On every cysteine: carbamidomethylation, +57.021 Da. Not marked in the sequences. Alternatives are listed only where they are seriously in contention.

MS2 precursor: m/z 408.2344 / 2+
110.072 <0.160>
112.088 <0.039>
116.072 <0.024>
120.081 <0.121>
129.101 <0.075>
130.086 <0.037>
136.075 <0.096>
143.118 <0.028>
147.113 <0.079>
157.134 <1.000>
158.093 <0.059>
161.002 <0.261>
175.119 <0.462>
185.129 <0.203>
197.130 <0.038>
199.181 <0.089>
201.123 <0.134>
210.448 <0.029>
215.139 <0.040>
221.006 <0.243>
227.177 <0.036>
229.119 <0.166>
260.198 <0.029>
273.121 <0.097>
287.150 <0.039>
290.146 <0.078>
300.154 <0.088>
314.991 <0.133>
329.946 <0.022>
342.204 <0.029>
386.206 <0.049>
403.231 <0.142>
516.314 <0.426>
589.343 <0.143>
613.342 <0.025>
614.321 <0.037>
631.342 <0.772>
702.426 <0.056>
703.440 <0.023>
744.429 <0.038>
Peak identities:
m/z 157.134: a2
m/z 631.342: y5
m/z 175.119: y1
m/z 516.314: y4
m/z 185.129: b2
m/z 229.119: internal-LD
m/z 403.231: y3
m/z 201.123: internal-LD-CO
m/z 273.121: y2-NH3
m/z 199.181: internal-LL-CO
m/z 300.154: b3
m/z 290.146: y2
m/z 158.093: y1-NH3
m/z 386.206: y3-NH3
m/z 112.088: imm(R-NH3)
m/z 744.429: y6
m/z 614.321: y5-NH3
m/z 227.177: internal-LL
m/z 342.204: internal-LDL
Rank 1: ALDLLDR
Est. probability: 0.98
Mods: none; Theoretical neutral mass: 814.4549 Da; Mass error: -0.8 ppm; Intensity explained: 70%; Backbone bonds with an ion: 6 of 6; Neutral mass: 814.454 Da

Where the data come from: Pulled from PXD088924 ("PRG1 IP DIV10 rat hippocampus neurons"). Sample from Rattus norvegicus. Recorded for this sample: material: primary hippocampal neurons, immunoprecipitate; time: 10 days in vitro. Digestion: trypsin. MS/MS acquired on Q Exactive HF-X. Note that fragments of known charge are reported as if singly charged.